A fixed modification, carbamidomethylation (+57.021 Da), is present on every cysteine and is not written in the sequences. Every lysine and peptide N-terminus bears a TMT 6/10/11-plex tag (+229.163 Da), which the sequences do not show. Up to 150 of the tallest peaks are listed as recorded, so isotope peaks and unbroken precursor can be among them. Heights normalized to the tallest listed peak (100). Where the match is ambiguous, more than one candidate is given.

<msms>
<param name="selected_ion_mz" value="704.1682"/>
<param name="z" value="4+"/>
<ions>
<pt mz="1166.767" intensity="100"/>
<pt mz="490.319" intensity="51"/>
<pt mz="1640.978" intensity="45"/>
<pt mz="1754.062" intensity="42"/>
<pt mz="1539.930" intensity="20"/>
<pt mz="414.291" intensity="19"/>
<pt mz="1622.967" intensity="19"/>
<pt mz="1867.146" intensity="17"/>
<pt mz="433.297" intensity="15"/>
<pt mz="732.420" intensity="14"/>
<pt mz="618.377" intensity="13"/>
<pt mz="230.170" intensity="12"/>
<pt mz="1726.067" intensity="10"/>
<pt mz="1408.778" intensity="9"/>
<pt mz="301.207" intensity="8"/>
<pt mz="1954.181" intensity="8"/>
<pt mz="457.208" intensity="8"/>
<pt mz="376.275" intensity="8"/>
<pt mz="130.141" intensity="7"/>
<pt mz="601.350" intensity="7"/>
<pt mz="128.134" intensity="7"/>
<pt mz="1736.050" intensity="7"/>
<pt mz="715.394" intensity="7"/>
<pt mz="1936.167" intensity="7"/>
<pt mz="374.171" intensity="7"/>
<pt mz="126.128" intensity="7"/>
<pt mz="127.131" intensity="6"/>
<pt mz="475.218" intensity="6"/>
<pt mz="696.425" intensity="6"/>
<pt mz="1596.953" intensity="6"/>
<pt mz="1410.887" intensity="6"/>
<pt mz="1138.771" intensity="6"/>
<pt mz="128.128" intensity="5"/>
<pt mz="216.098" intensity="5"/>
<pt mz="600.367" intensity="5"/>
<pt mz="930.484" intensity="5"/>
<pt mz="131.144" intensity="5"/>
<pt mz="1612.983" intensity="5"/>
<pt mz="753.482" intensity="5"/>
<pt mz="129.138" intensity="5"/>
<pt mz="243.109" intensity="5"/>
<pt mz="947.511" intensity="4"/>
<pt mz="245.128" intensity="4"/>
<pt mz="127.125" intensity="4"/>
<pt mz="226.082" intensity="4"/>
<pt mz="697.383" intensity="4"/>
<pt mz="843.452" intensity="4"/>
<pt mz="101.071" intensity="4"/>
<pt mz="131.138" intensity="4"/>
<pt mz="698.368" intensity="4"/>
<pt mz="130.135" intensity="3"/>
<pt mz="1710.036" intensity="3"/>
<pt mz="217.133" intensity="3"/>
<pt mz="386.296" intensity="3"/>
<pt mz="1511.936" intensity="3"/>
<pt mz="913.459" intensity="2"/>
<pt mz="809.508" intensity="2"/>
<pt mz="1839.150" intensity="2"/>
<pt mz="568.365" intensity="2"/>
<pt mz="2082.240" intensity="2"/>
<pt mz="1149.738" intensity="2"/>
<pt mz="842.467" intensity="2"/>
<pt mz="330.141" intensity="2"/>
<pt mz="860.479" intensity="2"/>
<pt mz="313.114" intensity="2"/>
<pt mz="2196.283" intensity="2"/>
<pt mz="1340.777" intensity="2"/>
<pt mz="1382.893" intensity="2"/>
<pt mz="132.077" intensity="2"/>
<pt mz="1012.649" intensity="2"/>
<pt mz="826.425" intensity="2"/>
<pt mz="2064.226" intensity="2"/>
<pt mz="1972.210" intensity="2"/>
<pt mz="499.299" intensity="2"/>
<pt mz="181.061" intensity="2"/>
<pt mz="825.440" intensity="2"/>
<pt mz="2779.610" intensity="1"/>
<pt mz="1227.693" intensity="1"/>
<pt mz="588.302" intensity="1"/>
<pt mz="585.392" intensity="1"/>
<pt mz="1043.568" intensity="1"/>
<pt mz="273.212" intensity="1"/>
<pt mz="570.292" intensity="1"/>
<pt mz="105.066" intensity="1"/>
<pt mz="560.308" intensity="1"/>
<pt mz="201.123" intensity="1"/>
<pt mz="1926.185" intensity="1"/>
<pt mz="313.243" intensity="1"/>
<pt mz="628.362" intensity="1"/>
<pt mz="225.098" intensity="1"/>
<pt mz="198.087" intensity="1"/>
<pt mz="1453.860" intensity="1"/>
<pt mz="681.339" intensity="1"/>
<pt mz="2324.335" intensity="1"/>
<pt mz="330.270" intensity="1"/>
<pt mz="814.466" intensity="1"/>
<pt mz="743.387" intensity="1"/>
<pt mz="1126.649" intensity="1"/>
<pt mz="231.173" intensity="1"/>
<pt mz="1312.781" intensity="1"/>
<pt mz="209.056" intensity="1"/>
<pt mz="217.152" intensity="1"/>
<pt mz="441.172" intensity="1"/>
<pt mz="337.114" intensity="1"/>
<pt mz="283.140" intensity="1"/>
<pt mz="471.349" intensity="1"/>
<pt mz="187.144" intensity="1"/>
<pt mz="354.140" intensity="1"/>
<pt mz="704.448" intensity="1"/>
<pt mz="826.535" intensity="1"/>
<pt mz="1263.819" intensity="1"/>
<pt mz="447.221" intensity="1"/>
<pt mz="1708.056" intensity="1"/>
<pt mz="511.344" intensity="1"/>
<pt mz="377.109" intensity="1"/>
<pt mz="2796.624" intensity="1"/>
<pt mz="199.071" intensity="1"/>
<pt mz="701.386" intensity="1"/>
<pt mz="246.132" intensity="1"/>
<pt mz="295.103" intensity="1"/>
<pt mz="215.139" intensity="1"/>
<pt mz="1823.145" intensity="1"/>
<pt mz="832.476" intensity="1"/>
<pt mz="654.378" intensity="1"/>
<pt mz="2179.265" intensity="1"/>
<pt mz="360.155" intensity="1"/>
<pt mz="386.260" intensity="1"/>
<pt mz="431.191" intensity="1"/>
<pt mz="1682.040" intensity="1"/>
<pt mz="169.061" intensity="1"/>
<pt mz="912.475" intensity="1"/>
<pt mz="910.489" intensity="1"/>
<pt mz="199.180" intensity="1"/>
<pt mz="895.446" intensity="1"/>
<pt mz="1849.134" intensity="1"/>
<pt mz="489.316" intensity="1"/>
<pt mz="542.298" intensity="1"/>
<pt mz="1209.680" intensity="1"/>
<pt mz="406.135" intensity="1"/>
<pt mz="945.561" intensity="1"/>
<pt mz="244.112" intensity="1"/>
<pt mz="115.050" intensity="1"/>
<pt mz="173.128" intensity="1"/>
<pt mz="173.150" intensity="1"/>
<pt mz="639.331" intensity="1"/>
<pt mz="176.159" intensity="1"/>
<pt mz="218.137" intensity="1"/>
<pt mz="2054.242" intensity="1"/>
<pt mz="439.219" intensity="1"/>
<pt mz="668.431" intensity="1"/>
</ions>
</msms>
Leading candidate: ALPGQLKPFETLLSQNQGGK
Certainty: confident, 99%
Modified residues: only the fixed ones
Explained intensity: 86%
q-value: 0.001
Protein match: Glutathione S-transferase P (GSTP1, P09211)
Protein positions: 122-141
Order taken from the database: none
Identified fragments: y1+ = 376.275; y2+ = 433.297; y2++ = 217.152; y3+ = 490.319; y4+ = 618.377; y5+ = 732.420; y6+ = 860.479; y7+ = 947.511; b1+ = 301.207; b2+ = 414.291; b3+ = 511.344; b4+ = 568.365; b5+ = 696.425; b6+ = 809.508; b7+ = 1166.767; b8+ = 1263.819; b9+ = 1410.887; b10+ = 1539.930; b11+ = 1640.978; b12+ = 1754.062; b13+ = 1867.146; b14+ = 1954.181; b15+ = 2082.240; b16+ = 2196.283; b17+ = 2324.335; y4-H2O+ = 600.367; y4-NH3+ = 601.350; y5-NH3+ = 715.394; y6-NH3+ = 843.452; y7-NH3+ = 930.484; y8-NH3+ = 1043.568; b7-NH3+ = 1149.738; b11-H2O+ = 1622.967; b12-H2O+ = 1736.050; b13-H2O+ = 1849.134; b14-H2O+ = 1936.167; b15-H2O+ = 2064.226; b16-NH3+ = 2179.265; a1+ = 273.212; a2+ = 386.296; a5+ = 668.431; a7+ = 1138.771; a9+ = 1382.893; a10+ = 1511.936; a11+ = 1612.983; a12+ = 1726.067; a13+ = 1839.150; a14+ = 1926.185; a15+ = 2054.242; internal GG = 115.050; internal LS-CO = 173.128; internal TL-CO = 187.144; internal SQ-H2O = 198.087; internal LS = 201.123; internal TL = 215.139; internal SQ = 216.098; internal PF-CO = 217.133; internal QN = 243.109; internal PF = 245.128; internal PGQ = 283.140; internal SQN = 330.141; internal PFE = 374.171; internal LK = 471.349; internal PFET = 475.218; internal PFETL = 588.302; internal PFETLL = 701.386; internal PGQLK = 753.482; imm Q = 101.071; tag ion = 230.170; reporter ion = 126.128; reporter ion = 127.125; reporter ion = 127.131; reporter ion = 128.128; reporter ion = 128.134; reporter ion = 129.138; reporter ion = 130.135; reporter ion = 130.141; reporter ion = 131.138; reporter ion = 131.144; internal PF-CO 13C = 218.137; tag ion 13C = 231.173; internal QN 13C = 244.112; internal PF 13C = 246.132

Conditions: Organism: Homo sapiens. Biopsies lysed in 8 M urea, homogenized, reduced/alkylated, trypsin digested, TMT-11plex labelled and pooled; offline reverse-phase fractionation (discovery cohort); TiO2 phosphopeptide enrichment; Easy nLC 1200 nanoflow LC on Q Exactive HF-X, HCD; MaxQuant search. Sample details: material: esophageal biopsy; multiplexed: Barrett's esophagus, paired adjacent normal and non-Barrett's control biopsies. Enzyme: trypsin. Instrument of acquisition: Q Exactive HF-X. Peaks come from MaxQuant's processed lists, in which most multiply charged fragments are given as 1+.